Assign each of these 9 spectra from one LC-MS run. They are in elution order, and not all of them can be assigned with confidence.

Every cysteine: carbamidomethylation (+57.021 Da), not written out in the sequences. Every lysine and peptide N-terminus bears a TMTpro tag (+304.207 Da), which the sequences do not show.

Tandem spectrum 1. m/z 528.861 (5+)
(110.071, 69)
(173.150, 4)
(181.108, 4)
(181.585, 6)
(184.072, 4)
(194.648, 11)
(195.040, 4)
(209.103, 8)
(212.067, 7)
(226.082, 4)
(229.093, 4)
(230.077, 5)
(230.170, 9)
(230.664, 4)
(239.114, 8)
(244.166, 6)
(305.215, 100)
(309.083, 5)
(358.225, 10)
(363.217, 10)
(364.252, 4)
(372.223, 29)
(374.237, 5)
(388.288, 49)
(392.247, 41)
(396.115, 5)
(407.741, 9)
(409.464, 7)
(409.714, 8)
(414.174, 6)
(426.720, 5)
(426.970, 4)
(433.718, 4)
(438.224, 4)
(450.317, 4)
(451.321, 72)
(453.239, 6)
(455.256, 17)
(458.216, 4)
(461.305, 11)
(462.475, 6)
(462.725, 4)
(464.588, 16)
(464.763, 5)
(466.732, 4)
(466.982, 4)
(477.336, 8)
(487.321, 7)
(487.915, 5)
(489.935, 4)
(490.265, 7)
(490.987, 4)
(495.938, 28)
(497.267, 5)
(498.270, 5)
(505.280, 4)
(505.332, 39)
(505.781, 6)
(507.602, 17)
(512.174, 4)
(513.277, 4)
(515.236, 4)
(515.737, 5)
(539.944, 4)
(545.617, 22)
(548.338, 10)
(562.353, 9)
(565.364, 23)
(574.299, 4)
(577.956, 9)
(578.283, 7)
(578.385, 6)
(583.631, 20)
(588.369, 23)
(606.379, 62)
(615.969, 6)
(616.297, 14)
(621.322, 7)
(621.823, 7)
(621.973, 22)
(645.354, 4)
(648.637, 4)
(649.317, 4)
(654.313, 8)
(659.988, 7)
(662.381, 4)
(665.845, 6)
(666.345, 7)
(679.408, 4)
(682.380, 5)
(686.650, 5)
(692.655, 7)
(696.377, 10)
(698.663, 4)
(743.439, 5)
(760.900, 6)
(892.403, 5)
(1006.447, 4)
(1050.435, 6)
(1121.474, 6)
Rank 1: SLTHANS(ph)RTHENNDNNK 0.60; SLTHANSRT(ph)HENNDNNK 0.40
The site of the modification is ambiguous.
Fragment annotation (first sequence): 451.321 (y1); 565.364 (y2); 679.408 (y3); 392.247 (b1); 505.332 (b2); 606.379 (b3); 743.439 (b4); 372.223 (b4^2); 407.741 (b5^2); 464.763 (b6^2); 548.338 (y2-NH3); 662.381 (y3-NH3); 487.321 (b2-H2O); 588.369 (b3-H2O); 363.217 (b4-H2O^2); 696.377 (b10-H3PO4^2); 760.900 (b11-H3PO4^2); 364.252 (a1); 477.336 (a2); 578.385 (a3); 181.108 (internal-HA-CO); 209.103 (internal-HA); 229.093 (internal-NN); 230.077 (internal-ND); 239.114 (internal-TH); 110.071 (H immonium); 305.215 (intact tag)

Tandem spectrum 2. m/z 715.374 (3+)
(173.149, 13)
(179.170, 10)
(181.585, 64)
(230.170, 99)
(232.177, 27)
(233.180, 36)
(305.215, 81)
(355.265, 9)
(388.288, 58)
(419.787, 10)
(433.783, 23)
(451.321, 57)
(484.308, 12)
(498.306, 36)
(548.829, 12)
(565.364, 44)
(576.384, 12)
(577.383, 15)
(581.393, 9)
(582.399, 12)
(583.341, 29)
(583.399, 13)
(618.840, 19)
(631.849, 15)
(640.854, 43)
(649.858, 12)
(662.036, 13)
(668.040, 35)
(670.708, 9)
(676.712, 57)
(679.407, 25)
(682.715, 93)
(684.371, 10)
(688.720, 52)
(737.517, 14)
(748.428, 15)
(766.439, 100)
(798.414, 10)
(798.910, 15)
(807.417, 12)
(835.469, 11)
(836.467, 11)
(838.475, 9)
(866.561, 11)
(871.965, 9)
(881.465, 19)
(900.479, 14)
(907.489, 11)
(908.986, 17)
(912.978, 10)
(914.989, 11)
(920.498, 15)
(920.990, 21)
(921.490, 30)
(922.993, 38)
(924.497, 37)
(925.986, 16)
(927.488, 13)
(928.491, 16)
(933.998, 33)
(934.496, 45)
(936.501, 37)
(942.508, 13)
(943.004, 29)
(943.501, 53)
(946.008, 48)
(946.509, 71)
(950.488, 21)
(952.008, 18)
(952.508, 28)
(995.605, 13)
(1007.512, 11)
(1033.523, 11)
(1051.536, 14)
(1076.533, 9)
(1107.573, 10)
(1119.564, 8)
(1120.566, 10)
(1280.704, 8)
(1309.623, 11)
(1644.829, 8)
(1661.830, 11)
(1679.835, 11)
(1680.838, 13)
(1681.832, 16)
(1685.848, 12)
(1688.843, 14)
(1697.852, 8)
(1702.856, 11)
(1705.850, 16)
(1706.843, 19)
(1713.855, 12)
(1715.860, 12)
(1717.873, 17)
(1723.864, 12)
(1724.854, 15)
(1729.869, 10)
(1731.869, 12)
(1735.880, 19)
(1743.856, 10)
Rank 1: KEETS(ph)DSNNK 0.98
Cleavages seen: 9 of 9
Fragment annotation: 451.321 (y1); 565.364 (y2); 679.407 (y3); 766.439 (y4); 881.465 (y5); 737.517 (b1); 866.561 (b2); 433.783 (b2^2); 995.605 (b3); 498.306 (b3^2); 548.829 (b4^2); 748.428 (y4-H2O); 950.488 (y6-H3PO4); 1051.536 (y7-H3PO4); 1309.623 (y9-H3PO4); 583.341 (b5-H3PO4^2); 1280.704 (b6-H3PO4); 640.854 (b6-H3PO4^2); 684.371 (b7-H3PO4^2); 798.414 (b9-H3PO4^2); 682.715 (p-H3PO4^3); 305.215 (intact tag); 798.910 (b9-H3PO4^2 13C)

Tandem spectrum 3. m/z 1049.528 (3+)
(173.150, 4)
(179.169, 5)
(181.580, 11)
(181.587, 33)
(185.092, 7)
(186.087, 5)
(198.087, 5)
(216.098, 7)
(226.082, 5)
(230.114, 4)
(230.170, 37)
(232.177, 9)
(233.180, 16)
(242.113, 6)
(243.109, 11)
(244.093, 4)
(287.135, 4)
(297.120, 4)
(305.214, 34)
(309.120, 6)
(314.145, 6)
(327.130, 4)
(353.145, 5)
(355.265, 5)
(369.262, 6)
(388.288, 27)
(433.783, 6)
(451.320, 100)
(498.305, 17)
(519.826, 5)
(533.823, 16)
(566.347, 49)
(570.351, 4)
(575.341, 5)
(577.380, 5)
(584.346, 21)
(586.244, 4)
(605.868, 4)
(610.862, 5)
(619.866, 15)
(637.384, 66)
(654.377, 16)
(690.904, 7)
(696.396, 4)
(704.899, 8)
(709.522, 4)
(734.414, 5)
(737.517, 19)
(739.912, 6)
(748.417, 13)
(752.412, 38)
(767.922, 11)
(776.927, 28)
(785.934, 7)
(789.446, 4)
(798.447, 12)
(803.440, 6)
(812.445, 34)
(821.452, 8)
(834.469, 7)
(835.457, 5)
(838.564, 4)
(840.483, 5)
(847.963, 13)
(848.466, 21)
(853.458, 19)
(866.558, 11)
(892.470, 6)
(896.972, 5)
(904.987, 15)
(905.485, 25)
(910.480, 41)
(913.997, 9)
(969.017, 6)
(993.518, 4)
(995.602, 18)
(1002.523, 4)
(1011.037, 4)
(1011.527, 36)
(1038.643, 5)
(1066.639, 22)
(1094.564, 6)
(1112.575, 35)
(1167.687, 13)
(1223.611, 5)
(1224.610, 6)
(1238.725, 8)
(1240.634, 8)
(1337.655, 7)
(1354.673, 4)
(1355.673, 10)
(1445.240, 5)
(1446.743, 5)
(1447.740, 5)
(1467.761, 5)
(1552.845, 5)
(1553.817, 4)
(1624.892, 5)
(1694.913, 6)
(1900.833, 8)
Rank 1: KEEATAS(ph)TSGAANQTTGTDADK 0.95
Cleavages seen: 16 of 21
Fragment annotation: 451.320 (y1); 566.347 (y2); 637.384 (y3); 752.412 (y4); 853.458 (y5); 910.480 (y6); 1011.527 (y7); 1112.575 (y8); 1240.634 (y9); 1354.673 (y10); 737.517 (b1); 369.262 (b1^2); 866.558 (b2); 433.783 (b2^2); 995.602 (b3); 498.305 (b3^2); 1066.639 (b4); 533.823 (b4^2); 1167.687 (b5); 584.346 (b5^2); 1238.725 (b6); 619.866 (b6^2); 892.470 (y6-H2O); 993.518 (y7-H2O); 1094.564 (y8-H2O); 1223.611 (y9-NH3); 1337.655 (y10-NH3); 575.341 (b5-H2O^2); 610.862 (b6-H2O^2); 654.377 (b7-H3PO4^2); 704.899 (b8-H3PO4^2); 748.417 (b9-H3PO4^2); 1552.845 (b10-H3PO4); 776.927 (b10-H3PO4^2); 812.445 (b11-H3PO4^2); 1694.913 (b12-H3PO4); 847.963 (b12-H3PO4^2); 904.987 (b13-H3PO4^2); 969.017 (b14-H3PO4^2); 709.522 (a1); 838.564 (a2); 1038.643 (a4); 186.087 (internal-AN); 198.087 (internal-SGA-H2O); 216.098 (internal-SGA); 230.114 (internal-QT); 243.109 (internal-NQ); 287.135 (internal-SGAA); 314.145 (internal-ANQ); 305.214 (intact tag); 848.466 (b12-H3PO4^2 13C); 905.485 (b13-H3PO4^2 13C); 1224.610 (y9-NH3 13C)

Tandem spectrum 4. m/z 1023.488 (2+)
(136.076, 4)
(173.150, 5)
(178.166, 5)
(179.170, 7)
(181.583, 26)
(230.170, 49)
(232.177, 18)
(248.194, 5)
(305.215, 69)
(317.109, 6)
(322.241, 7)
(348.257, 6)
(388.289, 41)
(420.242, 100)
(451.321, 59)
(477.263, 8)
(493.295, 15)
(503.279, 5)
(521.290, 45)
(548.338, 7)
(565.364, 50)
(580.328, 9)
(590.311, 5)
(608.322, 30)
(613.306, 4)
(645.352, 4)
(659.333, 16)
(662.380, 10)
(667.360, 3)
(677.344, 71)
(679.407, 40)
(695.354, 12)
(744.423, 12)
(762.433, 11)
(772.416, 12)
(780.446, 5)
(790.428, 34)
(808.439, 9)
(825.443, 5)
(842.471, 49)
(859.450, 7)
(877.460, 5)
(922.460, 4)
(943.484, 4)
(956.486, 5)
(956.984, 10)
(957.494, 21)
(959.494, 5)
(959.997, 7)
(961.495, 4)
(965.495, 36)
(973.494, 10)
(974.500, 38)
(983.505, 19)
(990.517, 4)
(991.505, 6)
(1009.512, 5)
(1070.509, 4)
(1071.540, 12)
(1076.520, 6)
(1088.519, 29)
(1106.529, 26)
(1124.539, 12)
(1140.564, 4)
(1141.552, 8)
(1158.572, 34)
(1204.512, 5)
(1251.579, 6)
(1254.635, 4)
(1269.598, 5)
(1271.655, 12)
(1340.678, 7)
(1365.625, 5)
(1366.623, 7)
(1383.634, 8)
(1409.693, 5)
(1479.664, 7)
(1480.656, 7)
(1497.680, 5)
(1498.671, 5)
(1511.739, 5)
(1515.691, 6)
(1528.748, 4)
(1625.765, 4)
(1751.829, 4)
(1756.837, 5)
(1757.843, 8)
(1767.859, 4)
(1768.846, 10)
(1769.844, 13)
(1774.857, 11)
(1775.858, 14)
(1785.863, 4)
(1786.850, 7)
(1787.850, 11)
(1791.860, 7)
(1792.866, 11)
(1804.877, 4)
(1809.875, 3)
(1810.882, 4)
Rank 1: DTSS(ph)ISNDYNNK 0.75; DTSSIS(ph)NDYNNK 0.25
The site of the modification is ambiguous.
Fragment annotation (first sequence): 451.321 (y1); 565.364 (y2); 679.407 (y3); 842.471 (y4); 957.494 (y5); 1071.540 (y6); 1158.572 (y7); 1271.655 (y8); 420.242 (b1); 521.290 (b2); 608.322 (b3); 1204.512 (b8); 548.338 (y2-NH3); 662.380 (y3-NH3); 825.443 (y4-NH3); 1140.564 (y7-H2O); 1141.552 (y7-NH3); 1254.635 (y8-NH3); 1340.678 (y9-H3PO4); 1528.748 (y11-H3PO4); 503.279 (b2-H2O); 590.311 (b3-H2O); 677.344 (b4-H3PO4); 790.428 (b5-H3PO4); 877.460 (b6-H3PO4); 991.505 (b7-H3PO4); 1106.529 (b8-H3PO4); 1269.598 (b9-H3PO4); 1383.634 (b10-H3PO4); 1497.680 (b11-H3PO4); 493.295 (a2); 580.328 (a3); 974.500 (p-H3PO4^2); 317.109 (internal-SND); 136.076 (Y immonium); 305.215 (intact tag); 1498.671 (b11-H3PO4 13C)

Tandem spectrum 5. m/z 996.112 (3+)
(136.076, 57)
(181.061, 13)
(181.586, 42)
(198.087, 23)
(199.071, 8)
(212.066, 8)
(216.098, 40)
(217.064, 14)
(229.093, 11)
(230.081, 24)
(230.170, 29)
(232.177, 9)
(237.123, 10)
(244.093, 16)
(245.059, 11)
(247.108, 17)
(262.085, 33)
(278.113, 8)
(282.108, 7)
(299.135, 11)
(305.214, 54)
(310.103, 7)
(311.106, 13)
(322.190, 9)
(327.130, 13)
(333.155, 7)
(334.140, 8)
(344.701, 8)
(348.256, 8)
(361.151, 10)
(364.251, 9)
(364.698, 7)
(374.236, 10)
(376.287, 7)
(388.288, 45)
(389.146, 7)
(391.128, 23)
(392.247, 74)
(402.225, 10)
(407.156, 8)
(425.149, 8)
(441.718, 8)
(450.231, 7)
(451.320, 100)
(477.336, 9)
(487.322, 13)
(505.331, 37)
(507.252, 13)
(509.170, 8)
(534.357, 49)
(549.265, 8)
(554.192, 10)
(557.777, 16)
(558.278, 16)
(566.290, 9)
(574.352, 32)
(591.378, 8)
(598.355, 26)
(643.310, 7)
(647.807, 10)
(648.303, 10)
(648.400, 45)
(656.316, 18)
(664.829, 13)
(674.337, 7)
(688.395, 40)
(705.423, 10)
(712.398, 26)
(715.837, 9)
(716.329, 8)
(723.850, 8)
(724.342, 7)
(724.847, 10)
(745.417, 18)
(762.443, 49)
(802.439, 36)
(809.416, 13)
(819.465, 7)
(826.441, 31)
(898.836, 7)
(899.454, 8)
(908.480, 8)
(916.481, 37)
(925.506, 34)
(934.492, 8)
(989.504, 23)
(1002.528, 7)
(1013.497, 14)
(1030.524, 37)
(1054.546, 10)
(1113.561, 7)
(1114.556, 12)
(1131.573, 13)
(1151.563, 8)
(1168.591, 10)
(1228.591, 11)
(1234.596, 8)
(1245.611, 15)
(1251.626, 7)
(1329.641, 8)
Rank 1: SIS(ph)NNNNTNTYM(ox)NEYNNM(ox)K 0.99
Cleavages seen: 7 of 18
Fragment annotation: 451.320 (y1); 598.355 (y2); 712.398 (y3); 826.441 (y4); 989.504 (y5); 392.247 (b1); 505.331 (b2); 534.357 (y2-CH4SO); 648.400 (y3-CH4SO); 762.443 (y4-CH4SO); 809.416 (y4-NH3); 925.506 (y5-CH4SO); 1054.546 (y6-CH4SO); 1168.591 (y7-CH4SO); 487.322 (b2-H2O); 574.352 (b3-H3PO4); 688.395 (b4-H3PO4); 802.439 (b5-H3PO4); 916.481 (b6-H3PO4); 1030.524 (b7-H3PO4); 1131.573 (b8-H3PO4); 1245.611 (b9-H3PO4); 364.251 (a1); 477.336 (a2); 389.146 (internal-NEY-H2O); 391.128 (internal-M(ox)NE); 407.156 (internal-NEY); 425.149 (internal-YM(ox)N); 554.192 (internal-YM(ox)NE); 136.076 (Y immonium); 305.214 (intact tag)

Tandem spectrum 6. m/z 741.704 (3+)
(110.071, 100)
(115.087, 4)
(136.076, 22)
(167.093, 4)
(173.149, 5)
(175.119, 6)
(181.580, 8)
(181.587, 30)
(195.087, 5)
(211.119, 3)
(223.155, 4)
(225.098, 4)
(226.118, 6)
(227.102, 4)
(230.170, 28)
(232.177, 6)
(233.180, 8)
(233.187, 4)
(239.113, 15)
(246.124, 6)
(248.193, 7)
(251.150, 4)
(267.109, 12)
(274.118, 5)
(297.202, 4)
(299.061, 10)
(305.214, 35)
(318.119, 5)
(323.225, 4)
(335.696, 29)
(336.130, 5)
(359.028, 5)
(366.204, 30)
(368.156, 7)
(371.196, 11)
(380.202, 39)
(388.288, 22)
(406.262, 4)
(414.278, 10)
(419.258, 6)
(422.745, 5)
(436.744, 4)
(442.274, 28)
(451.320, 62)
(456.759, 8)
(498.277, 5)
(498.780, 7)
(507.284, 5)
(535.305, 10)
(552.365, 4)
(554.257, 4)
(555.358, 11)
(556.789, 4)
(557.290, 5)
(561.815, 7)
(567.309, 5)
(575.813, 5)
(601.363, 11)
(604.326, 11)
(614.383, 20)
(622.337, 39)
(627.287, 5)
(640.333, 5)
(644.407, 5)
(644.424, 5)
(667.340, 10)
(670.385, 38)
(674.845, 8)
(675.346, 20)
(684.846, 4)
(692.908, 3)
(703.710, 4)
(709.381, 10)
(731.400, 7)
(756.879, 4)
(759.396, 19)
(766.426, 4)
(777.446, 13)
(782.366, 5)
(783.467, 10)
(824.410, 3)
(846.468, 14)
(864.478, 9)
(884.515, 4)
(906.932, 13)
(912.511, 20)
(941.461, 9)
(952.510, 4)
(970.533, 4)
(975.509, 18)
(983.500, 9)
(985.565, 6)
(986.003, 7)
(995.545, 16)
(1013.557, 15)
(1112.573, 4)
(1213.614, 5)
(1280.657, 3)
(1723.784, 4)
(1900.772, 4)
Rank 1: HLDLETHES(ph)YYK 0.99
Cleavages seen: 11 of 11
Fragment annotation: 451.320 (y1); 614.383 (y2); 777.446 (y3); 442.274 (b1); 555.358 (b2); 670.385 (b3); 335.696 (b3^2); 783.467 (b4); 912.511 (b5); 456.759 (b5^2); 1013.557 (b6); 507.284 (b6^2); 575.813 (b7^2); 640.333 (b8^2); 846.468 (y4-H3PO4); 975.509 (y5-H3PO4); 1112.573 (y6-H3PO4); 556.789 (y6-H3PO4^2); 1213.614 (y7-H3PO4); 995.545 (b6-H2O); 498.277 (b6-H2O^2); 674.845 (b9-H3PO4^2); 414.278 (a1); 884.515 (a5); 985.565 (a6); 211.119 (internal-TH-CO); 239.113 (internal-TH); 267.109 (internal-HE); 368.156 (internal-ETH); 110.071 (H immonium); 136.076 (Y immonium); 305.214 (intact tag); 557.290 (y6-H3PO4^2 13C)

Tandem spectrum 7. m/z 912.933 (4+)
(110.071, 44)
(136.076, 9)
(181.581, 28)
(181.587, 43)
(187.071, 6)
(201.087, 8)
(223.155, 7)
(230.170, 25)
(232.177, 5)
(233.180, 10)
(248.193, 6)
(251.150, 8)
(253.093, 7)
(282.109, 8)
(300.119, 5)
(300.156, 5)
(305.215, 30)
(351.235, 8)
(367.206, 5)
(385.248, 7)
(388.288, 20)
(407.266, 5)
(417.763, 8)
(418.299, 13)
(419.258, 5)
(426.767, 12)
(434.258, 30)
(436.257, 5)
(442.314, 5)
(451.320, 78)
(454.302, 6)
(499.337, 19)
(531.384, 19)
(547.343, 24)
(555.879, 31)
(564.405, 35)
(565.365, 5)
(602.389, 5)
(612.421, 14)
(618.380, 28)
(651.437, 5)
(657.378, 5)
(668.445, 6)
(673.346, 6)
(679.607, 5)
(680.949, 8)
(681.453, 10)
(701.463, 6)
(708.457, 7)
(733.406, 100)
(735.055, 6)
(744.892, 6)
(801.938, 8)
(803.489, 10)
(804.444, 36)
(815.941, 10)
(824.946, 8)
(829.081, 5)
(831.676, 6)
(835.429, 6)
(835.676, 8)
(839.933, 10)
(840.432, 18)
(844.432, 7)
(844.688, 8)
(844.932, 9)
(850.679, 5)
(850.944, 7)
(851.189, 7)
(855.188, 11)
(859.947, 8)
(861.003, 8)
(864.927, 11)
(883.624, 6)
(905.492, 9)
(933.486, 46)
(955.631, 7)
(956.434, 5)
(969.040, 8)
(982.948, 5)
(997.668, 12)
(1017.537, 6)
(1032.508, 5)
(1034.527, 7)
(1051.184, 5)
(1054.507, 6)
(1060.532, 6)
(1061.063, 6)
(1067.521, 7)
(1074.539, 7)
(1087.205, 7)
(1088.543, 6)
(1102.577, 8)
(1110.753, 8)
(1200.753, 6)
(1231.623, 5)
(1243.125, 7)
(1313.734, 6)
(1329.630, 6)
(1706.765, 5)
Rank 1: ELADAETTDTS(ph)DS(ph)EDEDHIINKK 0.30; ELADAETTDT(ph)S(ph)DSEDEDHIINKK 0.20; ELADAETTDT(ph)SDS(ph)EDEDHIINKK 0.15; ELADAETT(ph)DTS(ph)DSEDEDHIINKK 0.10
The site of the modification is ambiguous.
Fragment annotation (first sequence): 451.320 (y1); 883.624 (y2); 442.314 (y2^2); 997.668 (y3); 499.337 (y3^2); 1110.753 (y4); 555.879 (y4^2); 612.421 (y5^2); 680.949 (y6^2); 454.302 (y6^3); 434.258 (b1); 547.343 (b2); 618.380 (b3); 733.406 (b4); 804.444 (b5); 933.486 (b6); 1034.527 (b7); 905.492 (a6); 187.071 (internal-AD); 201.087 (internal-AE); 223.155 (internal-HI-CO); 251.150 (internal-HI); 253.093 (internal-DH); 300.156 (internal-LAD); 110.071 (H immonium); 305.215 (intact tag); 681.453 (y6^2 13C)

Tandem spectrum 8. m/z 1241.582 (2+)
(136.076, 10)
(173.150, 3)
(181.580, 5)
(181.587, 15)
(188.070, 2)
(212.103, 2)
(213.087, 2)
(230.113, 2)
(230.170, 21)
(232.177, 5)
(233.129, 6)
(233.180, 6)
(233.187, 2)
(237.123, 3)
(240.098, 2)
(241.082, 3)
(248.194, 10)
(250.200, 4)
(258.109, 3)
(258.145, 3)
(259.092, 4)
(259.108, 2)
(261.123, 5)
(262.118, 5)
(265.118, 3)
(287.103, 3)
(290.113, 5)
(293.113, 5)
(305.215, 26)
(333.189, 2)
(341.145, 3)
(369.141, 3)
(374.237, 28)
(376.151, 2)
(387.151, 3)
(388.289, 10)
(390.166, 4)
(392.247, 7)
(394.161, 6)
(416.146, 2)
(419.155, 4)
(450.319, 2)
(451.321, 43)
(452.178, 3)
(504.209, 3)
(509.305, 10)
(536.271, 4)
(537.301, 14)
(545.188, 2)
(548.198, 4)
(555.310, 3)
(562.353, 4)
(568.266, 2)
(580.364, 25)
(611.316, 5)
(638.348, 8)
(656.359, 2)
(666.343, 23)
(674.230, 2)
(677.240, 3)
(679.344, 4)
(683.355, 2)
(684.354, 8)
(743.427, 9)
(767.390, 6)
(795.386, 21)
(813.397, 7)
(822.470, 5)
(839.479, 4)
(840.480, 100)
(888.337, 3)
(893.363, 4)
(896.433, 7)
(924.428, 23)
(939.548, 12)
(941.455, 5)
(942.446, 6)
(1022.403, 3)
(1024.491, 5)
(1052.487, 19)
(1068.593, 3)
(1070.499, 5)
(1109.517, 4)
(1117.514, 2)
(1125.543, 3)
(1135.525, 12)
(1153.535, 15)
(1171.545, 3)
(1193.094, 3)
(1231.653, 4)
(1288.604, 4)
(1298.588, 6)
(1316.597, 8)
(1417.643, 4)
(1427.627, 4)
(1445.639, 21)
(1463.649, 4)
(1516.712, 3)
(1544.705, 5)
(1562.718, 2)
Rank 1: S(ph)YEEEQTYEVPYEK 0.55; SYEEEQT(ph)YEVPYEK 0.45
The site of the modification is ambiguous.
Fragment annotation (first sequence): 451.321 (y1); 580.364 (y2); 743.427 (y3); 840.480 (y4); 939.548 (y5); 1068.593 (y6); 1231.653 (y7); 893.363 (b4); 1022.403 (b5); 562.353 (y2-H2O); 822.470 (y4-H2O); 537.301 (b2-H3PO4); 666.343 (b3-H3PO4); 795.386 (b4-H3PO4); 924.428 (b5-H3PO4); 1052.487 (b6-H3PO4); 1153.535 (b7-H3PO4); 1316.597 (b8-H3PO4); 1445.639 (b9-H3PO4); 1544.705 (b10-H3PO4); 212.103 (internal-QT-H2O); 230.113 (internal-QT); 233.129 (internal-PY-CO); 237.123 (internal-TY-CO); 240.098 (internal-EQ-H2O); 241.082 (internal-EE-H2O); 258.109 (internal-EQ); 259.092 (internal-EE); 261.123 (internal-PY); 265.118 (internal-TY); 293.113 (internal-YE); 369.141 (internal-EEQ-H2O); 376.151 (internal-TYE-H2O); 387.151 (internal-EEQ); 390.166 (internal-PYE); 394.161 (internal-TYE); 136.076 (Y immonium); 305.215 (intact tag)

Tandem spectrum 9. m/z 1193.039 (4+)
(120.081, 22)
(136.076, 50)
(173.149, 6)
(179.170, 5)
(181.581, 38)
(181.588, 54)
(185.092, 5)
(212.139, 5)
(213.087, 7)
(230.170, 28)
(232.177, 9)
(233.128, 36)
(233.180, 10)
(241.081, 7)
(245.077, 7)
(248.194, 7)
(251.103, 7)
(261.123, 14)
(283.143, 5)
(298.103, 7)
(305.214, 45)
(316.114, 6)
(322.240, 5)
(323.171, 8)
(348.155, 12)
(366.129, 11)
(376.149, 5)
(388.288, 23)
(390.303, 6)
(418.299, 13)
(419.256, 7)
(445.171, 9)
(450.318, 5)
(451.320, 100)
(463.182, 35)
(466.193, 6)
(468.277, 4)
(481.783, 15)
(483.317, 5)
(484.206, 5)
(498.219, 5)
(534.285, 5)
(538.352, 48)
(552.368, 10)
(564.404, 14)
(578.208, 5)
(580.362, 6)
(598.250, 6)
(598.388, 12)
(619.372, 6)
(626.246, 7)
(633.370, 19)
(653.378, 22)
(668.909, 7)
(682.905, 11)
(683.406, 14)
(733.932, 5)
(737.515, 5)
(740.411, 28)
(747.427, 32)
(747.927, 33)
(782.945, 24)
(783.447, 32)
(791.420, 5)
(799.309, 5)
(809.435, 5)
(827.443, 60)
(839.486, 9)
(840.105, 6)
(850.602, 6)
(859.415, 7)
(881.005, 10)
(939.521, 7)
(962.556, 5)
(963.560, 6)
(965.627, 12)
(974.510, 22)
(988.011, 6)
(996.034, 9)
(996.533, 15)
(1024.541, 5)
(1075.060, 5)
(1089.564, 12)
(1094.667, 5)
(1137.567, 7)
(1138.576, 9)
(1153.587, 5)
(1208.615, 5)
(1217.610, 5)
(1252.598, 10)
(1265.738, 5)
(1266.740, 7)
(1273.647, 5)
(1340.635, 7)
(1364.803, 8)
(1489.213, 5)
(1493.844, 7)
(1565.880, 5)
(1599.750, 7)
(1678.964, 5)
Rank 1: LKDEGNVEALT(ph)DDGEEGS(ph)INEADPYSDYFSSDSK 0.80; LKDEGNVEALT(ph)DDGEEGSINEADPYS(ph)DYFSSDSK 0.10; LKDEGNVEALT(ph)DDGEEGSINEADPY(ph)SDYFSSDSK 0.05
The site of the modification is ambiguous.
Fragment annotation (first sequence): 451.320 (y1); 538.352 (y2); 653.378 (y3); 740.411 (y4); 827.443 (y5); 974.510 (y6); 1137.567 (y7); 1252.598 (y8); 1599.750 (y11); 418.299 (b1); 850.602 (b2); 965.627 (b3); 483.317 (b3^2); 1094.667 (b4); 1265.738 (b6); 633.370 (b6^2); 1364.803 (b7); 682.905 (b7^2); 1493.844 (b8); 747.427 (b8^2); 782.945 (b9^2); 839.486 (b10^2); 809.435 (y5-H2O); 881.005 (b11-H3PO4^2); 996.034 (b13-H3PO4^2); 1024.541 (b14-H3PO4^2); 1153.587 (b16-H3PO4^2); 390.303 (a1); 185.092 (internal-DP-CO); 213.087 (internal-DP); 233.128 (internal-PY-CO); 245.077 (internal-DE); 251.103 (internal-YS); 261.123 (internal-PY); 298.103 (internal-GEE-H2O); 316.114 (internal-GEE); 348.155 (internal-PYS); 366.129 (internal-YSD); 376.149 (internal-DPY); 463.182 (internal-DPYS); 626.246 (internal-PYSDY); 120.081 (F immonium); 136.076 (Y immonium); 305.214 (intact tag); 683.406 (b7^2 13C); 747.927 (b8^2 13C); 783.447 (b9^2 13C); 996.533 (b13-H3PO4^2 13C); 1138.576 (y7 13C); 1266.740 (b6 13C)

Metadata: In terms of species, the sample is from Plasmodium falciparum 3D7. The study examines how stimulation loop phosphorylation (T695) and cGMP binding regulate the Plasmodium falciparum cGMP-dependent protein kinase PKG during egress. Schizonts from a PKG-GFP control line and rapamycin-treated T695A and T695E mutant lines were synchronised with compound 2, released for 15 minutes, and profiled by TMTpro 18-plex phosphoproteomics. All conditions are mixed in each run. Sample details: strain: 3D7; material: schizonts; treatment: compound 2 for 2 h then washout for 15 min; extract: phosphopeptides (SMOAC TiO2 and Fe-NTA), high pH reversed-phase fraction; tmt mix: PKG-GFP control, pkg T695A and pkg T695E lines (rapamycin treated), 3 biological x 2 technical replicates; fraction: 4. Digested with trypsin. Which instrument and fragmentation? Orbitrap Eclipse and HCD.